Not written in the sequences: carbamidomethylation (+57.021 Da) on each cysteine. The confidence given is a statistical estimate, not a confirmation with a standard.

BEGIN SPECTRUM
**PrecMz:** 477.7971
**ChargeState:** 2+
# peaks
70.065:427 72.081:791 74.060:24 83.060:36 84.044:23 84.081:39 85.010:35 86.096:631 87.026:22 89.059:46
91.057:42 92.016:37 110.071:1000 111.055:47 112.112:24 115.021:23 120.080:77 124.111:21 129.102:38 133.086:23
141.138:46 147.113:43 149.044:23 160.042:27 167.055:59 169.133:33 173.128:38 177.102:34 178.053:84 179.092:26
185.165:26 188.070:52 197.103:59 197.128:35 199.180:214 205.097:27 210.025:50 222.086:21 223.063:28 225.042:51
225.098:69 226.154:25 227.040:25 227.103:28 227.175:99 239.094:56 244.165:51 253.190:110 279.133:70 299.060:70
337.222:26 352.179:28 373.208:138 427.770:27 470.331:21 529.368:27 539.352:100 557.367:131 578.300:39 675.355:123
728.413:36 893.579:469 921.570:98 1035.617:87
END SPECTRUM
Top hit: no peptide assigned

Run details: The sample originates from Mus musculus. The study examines how loss of the IQ-motif protein IQCN causes sperm head defects and fertilization failure. Calmodulin was immunoprecipitated from testes of wild-type and Iqcn knockout mice (two per group) and co-precipitated proteins were quantified label-free by LC-MS to find calmodulin-binding proteins altered by IQCN loss. Digestion of the proteins employed trypsin. Data were collected on Q Exactive HF. Where isotope peaks gave a fragment's charge, it was converted to its singly charged m/z.